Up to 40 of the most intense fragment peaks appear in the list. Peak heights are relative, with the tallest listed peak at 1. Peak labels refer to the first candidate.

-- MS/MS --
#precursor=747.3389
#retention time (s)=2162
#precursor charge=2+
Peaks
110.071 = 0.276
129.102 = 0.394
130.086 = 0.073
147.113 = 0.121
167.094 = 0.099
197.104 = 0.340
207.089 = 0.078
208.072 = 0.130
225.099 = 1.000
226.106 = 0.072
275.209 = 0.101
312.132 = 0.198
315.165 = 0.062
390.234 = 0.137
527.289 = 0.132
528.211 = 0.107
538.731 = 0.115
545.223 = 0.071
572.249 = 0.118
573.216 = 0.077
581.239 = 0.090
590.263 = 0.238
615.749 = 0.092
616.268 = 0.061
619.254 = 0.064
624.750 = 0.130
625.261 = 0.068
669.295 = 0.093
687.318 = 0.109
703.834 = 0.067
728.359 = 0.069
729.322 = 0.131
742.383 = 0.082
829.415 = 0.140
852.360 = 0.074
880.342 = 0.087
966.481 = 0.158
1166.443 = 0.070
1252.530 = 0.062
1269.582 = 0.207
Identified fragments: 147.113 [y(1)], 390.234 [y(4)], 527.289 [y(5)], 742.383 [y(8)], 829.415 [y(9)], 966.481 [y(10)], 1269.582 [y(13)], 703.834 [y(14)^2], 225.099 [b(2)], 312.132 [b(3)], 528.211 [b(5)], 880.342 [b(9)], 581.239 [b(12)^2], 624.750 [b(13)^2], 129.102 [y(1)-H2O], 130.086 [y(1)-NH3], 207.089 [b(2)-H2O], 615.749 [b(13)-H2O^2], 197.104 [a(2)], 852.360 [a(9)], 110.071 [immonium H]
Ranking:
#1 SHSTDHSGASHGSVK | 0.99
Modified residues: none
Monoisotopic mass: 1492.6655 Da
Explained intensity: 69%
Precursor neutral mass: 1492.663 Da
Stretches of unproven order: T4-D5, G8-A9

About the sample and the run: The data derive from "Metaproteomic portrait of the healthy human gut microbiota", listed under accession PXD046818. Recorded for this sample: organism: human gut metagenome; material: feces; clinical group: healthy. The protease used was trypsin. For these measurements the instrument was orbitrap and fragmentation was done by HCD.